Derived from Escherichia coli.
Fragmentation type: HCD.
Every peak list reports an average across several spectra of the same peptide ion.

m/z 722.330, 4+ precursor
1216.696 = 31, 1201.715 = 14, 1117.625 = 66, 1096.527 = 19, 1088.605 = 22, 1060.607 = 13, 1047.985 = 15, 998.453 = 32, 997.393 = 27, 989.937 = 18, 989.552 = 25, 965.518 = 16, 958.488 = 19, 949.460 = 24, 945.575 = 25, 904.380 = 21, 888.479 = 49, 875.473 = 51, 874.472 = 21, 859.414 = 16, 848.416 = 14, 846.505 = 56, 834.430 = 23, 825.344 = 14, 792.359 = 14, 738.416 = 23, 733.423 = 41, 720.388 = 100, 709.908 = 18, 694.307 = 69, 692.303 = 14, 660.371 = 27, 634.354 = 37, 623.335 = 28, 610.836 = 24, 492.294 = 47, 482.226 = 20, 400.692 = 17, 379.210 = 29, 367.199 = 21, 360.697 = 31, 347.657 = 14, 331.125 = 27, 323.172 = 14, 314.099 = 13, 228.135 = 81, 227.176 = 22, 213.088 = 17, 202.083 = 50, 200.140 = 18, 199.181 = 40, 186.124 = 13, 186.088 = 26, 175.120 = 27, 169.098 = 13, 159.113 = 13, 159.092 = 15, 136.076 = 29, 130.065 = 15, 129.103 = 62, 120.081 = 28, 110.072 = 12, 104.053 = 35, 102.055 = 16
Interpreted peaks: 102.055: immonium E; 104.053: immonium M; 120.081: immonium F; 136.076: immonium Y; 175.120: y1; 202.083: b2; 314.099: b3-NH3; 331.125: b3; 360.697: y6²⁺; 379.210: y3; 492.294: y4; 623.335: y5; 720.388: y6; 792.359: b7; 834.430: y7; 989.937: y17-NH3²⁺; 998.453: y17²⁺; 1047.985: y18²⁺
Hits: {"SNEYANLVGGERYEPDEENPMLGFR": 0.90}
Modified residues: none | Monoisotopic mass: 2885.2926 Da | Protein: Phosphoenolpyruvate synthase (ppsA, P23538) | Protein positions: 584-608 | Species: Escherichia coli